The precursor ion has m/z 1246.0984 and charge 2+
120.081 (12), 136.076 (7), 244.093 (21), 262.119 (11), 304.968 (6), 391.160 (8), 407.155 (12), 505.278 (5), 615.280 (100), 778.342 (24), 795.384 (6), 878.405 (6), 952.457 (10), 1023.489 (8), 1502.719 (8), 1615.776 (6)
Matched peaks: 505.278 y(4), 952.457 y(9), 1023.489 y(10), 615.280 b(5), 778.342 b(6), 244.093 int. NE, 262.119 int. FN, 391.160 int. FNE, 407.155 int. NEY, 120.081 immonium F, 136.076 immonium Y
Leading candidate: [Gln->pyro-Glu]-QLFNEYVIDYSLASATGMMNLK
Estimated confidence: possible
Measured neutral mass: 2490.182 Da

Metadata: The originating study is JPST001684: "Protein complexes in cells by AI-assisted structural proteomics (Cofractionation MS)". In terms of species, the sample is from Bacillus subtilis subsp. subtilis str. 168. Experimental condition: strain: 168. Protease used: trypsin. The measurements were made on Q Exactive.